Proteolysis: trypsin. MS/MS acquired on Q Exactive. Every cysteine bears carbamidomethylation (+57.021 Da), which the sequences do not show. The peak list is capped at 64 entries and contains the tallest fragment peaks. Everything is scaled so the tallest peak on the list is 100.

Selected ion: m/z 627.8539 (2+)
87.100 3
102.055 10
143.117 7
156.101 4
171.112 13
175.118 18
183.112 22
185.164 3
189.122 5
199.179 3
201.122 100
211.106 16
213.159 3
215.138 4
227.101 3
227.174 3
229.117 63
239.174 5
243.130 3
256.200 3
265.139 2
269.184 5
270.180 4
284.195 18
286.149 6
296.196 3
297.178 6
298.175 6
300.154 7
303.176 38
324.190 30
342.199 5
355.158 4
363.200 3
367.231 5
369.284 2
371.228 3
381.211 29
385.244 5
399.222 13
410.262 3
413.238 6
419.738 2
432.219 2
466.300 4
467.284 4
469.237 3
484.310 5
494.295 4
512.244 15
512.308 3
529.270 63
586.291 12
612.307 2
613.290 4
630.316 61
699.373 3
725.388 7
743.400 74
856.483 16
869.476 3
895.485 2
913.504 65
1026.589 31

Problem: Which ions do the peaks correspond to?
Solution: 175.118 y1 +R | 303.176 y2 +Q | 432.219 y3 +E | 529.270 y4 +P | 630.316 y5 +T | 743.400 y6 +L | 856.483 y7 +L | 913.504 y8 +G | 1026.589 y9 +L | 229.117 b2 +EV | 342.199 b3 +L | 399.222 b4 +G | 512.308 b5 +L | 286.149 y2-NH3 | 512.244 y4-NH3 | 612.307 y5-H2O | 613.290 y5-NH3 | 725.388 y6-H2O | 363.200 y6-H2O^2 | 419.738 y7-H2O^2 | 211.106 b2-H2O | 324.190 b3-H2O | 381.211 b4-H2O | 494.295 b5-H2O | 102.055 a1 | 201.122 a2 | 371.228 a4 | 484.310 a5 | 143.117 LG-CO internal | 171.112 LG internal | 185.164 VL-CO internal | 199.179 LL-CO internal | 213.159 VL internal | 215.138 LT internal | 227.101 PE internal | 227.174 LL internal | 270.180 VLG internal | 284.195 LGL internal | 355.158 PEQ internal | 385.244 GLLT internal

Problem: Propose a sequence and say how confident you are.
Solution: EVLGLLTPEQR
P(correct): 99%
Alternatives: -

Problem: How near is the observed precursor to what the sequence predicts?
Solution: Calc. m/z 627.8563, error -3.7 ppm.

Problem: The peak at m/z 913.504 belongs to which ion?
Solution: m/z: 913.504 | Ion: y8 | Description: the last 8 residues (GLLTPEQR), charge 1+

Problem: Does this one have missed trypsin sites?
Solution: No.